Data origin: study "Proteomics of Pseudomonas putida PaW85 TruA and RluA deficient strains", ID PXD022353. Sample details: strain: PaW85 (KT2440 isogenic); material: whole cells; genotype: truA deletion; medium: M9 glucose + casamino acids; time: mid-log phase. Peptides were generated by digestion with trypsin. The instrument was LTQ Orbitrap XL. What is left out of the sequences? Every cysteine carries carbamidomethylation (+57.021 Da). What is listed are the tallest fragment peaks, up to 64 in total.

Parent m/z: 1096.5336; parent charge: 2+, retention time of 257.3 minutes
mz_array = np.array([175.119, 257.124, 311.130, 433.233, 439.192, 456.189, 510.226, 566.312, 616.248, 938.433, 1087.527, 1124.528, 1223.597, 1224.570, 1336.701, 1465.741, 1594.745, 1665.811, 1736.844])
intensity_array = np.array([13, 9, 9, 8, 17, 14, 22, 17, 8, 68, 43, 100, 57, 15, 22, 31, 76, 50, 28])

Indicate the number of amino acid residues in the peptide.
Number of residues: 21.

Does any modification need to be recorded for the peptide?
Nope.

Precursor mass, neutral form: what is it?
Applying (m/z − 1.00728) × 2 yields 2191.053 Da.

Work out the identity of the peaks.
175.12 is y1 +R | 566.31 is y4 +FML | 938.43 is y8 | 1124.53 is y10 +SV | 1223.60 is y11 +V | 1336.70 is y12 +L | 1465.74 is y13 +E | 1665.81 is y15 +AE | 1736.84 is y16 +A | 257.12 is b3 +QGA | 311.13 is b4-NH3 | 439.19 is b5-NH3 | 510.23 is b6-NH3 | 1087.53 is precursor-H2O(2+)

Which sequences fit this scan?
1. QGAAQAAEELVSVGAEDFMLR - firm, 99%

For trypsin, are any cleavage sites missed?
None present.

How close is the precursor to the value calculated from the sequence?
Calculated m/z 1096.5362 implies an error of -2.4 ppm.

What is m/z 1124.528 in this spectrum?
m/z 1124.528 is due to y10, that is, the last 10 residues (SVGAEDFMLR), charge 1+.

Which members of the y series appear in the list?
y1, y4, y8, y10, y11, y12, y13, y15 and y16.